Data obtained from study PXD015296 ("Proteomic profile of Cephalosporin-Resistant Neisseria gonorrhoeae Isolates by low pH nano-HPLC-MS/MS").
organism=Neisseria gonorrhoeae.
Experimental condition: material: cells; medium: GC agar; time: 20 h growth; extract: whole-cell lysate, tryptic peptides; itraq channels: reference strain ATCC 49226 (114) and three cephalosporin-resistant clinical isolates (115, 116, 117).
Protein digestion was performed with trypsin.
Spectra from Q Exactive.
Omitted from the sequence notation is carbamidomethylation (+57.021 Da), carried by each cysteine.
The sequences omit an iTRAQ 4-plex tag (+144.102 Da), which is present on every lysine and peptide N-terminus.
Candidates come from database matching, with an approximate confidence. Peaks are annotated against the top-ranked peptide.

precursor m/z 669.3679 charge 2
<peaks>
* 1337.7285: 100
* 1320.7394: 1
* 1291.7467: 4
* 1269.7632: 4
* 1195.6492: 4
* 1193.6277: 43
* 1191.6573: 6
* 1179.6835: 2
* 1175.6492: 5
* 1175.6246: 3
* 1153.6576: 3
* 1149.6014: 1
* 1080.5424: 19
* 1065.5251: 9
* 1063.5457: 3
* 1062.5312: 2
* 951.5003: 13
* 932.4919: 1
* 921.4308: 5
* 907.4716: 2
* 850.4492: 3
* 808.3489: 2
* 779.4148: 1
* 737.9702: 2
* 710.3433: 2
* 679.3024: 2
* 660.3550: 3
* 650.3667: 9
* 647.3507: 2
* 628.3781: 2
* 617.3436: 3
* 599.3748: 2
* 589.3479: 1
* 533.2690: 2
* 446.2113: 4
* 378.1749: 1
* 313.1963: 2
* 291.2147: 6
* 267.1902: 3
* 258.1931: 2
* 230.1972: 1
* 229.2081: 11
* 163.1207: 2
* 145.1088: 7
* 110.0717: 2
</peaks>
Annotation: 291.2147 [y1], 779.4148 [y5], 850.4492 [y6], 951.5003 [y7], 1080.5424 [y8], 258.1931 [b1], 710.3433 [b5], 1062.5312 [y8-H2O], 230.1972 [a1], 660.3550 [p-H2O++], 1337.7285 [p], 110.0717 [imm. H], 145.1088 [tag ion]
Peptide: IETAEHLSK plus a sodium ion in place of a proton (+21.982 Da), site not determined
Confidence: fairly confident
Other candidates: none found
Protein match: TraG (traG, D5K9J8); Taxon: Neisseria gonorrhoeae